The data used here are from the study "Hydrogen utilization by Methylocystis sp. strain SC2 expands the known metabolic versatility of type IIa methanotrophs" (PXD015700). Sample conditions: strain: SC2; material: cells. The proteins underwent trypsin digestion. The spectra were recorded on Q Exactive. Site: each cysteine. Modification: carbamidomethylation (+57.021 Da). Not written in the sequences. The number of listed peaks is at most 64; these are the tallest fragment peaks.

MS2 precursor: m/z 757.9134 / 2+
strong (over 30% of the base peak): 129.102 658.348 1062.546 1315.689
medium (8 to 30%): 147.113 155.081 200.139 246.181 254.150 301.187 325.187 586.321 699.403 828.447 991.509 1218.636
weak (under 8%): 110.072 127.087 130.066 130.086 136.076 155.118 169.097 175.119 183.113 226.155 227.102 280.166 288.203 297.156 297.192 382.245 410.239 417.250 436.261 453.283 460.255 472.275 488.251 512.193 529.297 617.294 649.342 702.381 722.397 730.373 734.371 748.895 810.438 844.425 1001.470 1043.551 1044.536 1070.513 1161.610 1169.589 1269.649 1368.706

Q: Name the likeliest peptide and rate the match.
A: AKPGVAYELGGPEVK (0.99)

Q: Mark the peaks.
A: int(PG-CO) = 127.09; y_1-H2O = 129.10; y_1-NH3 = 130.09; imm. Y = 136.08; y_1 = 147.11; int(PG) = 155.08; b_2-NH3 = 183.11; b_2 = 200.14; int(KP) = 226.16; int(PE) = 227.10; y_2 = 246.18; int(PGV) = 254.15; b_3-NH3 = 280.17; b_3 = 297.19; int(PGVA) = 325.19; int(KPGV) = 382.25; b_5 = 453.28; y_4 = 472.28; int(PGVAY) = 488.25; y_5 = 529.30; y_6 = 586.32; int(PGVAYE) = 617.29; y_13-H2O 2+ = 649.34; y_13 2+ = 658.35; y_7 = 699.40; y_14 2+ = 722.40; y_8-H2O = 810.44; y_8 = 828.45; y_9 = 991.51; b_11 = 1043.55; y_10-H2O = 1044.54; y_10 = 1062.55; y_11 = 1161.61; y_12 = 1218.64; b_13 = 1269.65; y_13 = 1315.69; b_14 = 1368.71

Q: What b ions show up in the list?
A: b2, b3, b5, b11, b13 and b14.

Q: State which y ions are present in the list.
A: y1, y2, y4, y5, y6, y7, y8, y9, y10, y11, y12, y13 and y14.